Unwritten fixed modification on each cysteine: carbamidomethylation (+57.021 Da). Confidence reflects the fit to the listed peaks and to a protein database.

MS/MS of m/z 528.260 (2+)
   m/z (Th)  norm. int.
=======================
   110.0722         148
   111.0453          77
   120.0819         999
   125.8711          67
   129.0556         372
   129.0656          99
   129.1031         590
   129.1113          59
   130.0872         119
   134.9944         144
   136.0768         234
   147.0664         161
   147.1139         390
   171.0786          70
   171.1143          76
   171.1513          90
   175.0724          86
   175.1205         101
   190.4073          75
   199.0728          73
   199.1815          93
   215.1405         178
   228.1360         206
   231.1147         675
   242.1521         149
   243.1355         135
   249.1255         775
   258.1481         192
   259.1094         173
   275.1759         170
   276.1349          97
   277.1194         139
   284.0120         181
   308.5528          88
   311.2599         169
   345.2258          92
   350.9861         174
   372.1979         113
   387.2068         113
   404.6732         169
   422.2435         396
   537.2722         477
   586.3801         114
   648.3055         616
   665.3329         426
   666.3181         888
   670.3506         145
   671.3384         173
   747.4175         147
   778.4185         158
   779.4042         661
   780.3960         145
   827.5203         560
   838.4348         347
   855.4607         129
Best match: EFIQ[Deamidated]DFQK
Assignment confidence: very high, 99%
Chemical formula: C49H70N10O16
Monoisotopic mass: 1054.4971 Da
Intensity explained: 53%
Species: Homo sapiens
Annotated peaks:
y1	147.1139
y2	275.1759
y3	422.2435
y4	537.2722
y5	666.3181
y6	779.4042
b2	277.1194
y1-H2O	129.1031
y1-NH3	130.0872
y2-NH3	258.1481
y5-H2O	648.3055
b2-H2O	259.1094
b3-H2O	372.1979
a2	249.1255
IQ[Deamidated]-CO internal	215.1405
IQ[Deamidated] internal	243.1355
FQ internal	276.1349
imm(F)	120.0819

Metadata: Sampled organism(s): Homo sapiens. Protein cleavage by trypsin. Ions fragmented via HCD.